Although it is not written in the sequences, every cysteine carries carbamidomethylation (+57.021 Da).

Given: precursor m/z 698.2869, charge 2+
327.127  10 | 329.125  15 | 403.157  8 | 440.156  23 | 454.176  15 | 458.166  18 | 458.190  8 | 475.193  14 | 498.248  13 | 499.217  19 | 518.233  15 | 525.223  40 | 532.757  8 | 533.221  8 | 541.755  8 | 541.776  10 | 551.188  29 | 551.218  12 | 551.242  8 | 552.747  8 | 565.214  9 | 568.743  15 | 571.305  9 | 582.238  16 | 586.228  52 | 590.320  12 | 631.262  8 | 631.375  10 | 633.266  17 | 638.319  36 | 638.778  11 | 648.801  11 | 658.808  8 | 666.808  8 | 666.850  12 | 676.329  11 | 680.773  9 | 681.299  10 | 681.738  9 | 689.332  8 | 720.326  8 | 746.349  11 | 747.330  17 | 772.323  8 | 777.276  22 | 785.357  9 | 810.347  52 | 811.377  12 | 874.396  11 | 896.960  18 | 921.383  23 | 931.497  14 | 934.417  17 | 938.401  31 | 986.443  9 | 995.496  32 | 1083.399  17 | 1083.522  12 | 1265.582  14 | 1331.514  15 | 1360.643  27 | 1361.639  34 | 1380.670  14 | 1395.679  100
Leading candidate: [Gln->pyro-Glu]-QMSQQLDQM[Oxidation]CK
Confidence: probable
Modifications: cyclisation to pyroglutamate on the N-terminus and oxidation on M9
Calculated mass: 1394.5629 Da
Precursor error: -2.6 ppm
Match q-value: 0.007
Measured neutral mass: 1394.559 Da
Order not fixed by the main ion series: Q1-Q4, L6-D7, M9-K11
Fragment ions:
- 440.156: b4-H2O+
- 454.176: y3+
- 458.166: b4+
- 475.193: int(MSQQ)
- 518.233: y4-CH4SO+
- 525.223: y8-NH3++
- 565.214: y4-NH3+
- 568.743: y9-NH3++
- 582.238: y4+
- 586.228: b5+
- 633.266: y5-CH4SO+
- 681.299: b6-H2O+
- 746.349: y6-CH4SO+
- 810.347: y6+
- 921.383: y7-NH3+
- 938.401: y7+

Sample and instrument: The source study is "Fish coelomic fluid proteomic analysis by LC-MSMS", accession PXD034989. Protein digestion was performed with trypsin. The data come from timsTOF Pro.